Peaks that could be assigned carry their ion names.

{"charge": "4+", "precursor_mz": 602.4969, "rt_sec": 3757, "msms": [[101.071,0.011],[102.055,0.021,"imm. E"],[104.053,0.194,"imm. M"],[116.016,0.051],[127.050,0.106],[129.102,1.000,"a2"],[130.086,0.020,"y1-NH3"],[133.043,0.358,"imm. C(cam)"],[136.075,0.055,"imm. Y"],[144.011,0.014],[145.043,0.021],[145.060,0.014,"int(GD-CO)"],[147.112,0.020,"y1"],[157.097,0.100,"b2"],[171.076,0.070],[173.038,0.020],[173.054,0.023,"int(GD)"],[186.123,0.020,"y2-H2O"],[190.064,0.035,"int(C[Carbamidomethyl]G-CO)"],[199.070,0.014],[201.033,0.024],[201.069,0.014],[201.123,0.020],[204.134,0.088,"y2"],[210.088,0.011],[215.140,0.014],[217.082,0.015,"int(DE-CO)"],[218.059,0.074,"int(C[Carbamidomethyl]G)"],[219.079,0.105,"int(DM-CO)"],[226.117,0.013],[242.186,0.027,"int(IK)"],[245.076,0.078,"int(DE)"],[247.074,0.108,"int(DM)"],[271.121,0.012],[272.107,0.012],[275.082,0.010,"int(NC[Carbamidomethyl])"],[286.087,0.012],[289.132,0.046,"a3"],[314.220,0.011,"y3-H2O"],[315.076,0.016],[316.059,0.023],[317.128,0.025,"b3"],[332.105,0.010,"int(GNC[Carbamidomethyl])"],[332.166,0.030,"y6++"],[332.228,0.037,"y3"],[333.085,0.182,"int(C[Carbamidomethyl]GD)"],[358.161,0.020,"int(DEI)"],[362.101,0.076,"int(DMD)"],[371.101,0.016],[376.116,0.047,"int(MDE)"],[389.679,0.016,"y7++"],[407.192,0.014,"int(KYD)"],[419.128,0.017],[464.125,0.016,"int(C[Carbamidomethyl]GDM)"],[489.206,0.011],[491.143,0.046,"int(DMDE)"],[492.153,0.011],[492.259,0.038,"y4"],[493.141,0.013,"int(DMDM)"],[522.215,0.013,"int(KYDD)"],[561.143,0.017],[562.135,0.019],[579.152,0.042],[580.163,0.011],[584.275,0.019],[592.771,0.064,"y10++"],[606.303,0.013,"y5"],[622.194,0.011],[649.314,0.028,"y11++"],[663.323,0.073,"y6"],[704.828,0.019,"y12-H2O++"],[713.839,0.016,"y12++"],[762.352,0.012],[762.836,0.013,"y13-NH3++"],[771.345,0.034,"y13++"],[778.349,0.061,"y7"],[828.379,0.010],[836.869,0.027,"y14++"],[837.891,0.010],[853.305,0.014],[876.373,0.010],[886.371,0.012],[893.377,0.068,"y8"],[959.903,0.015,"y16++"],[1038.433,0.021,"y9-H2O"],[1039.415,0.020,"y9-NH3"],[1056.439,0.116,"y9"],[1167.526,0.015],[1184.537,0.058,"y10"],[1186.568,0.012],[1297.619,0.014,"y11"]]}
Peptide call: GVC[Carbamidomethyl]GDMDMDEIKYDDGNC[Carbamidomethyl]KGK
Certainty: very high
Modifications: carbamidomethylation on C3 and carbamidomethylation on C18
Monoisotopic mass: 2405.9596 Da
Error: -0.5 ppm
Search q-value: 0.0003
Order taken from the database: G1-V2, G4-D5, M6-D7

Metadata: Sample from Arabidopsis thaliana. Recorded for this sample: genotype: FER-GFP transgenic; treatment: FER-GFP pull-down. The proteins were cleaved with trypsin. Acquisition: HCD on Q Exactive Plus.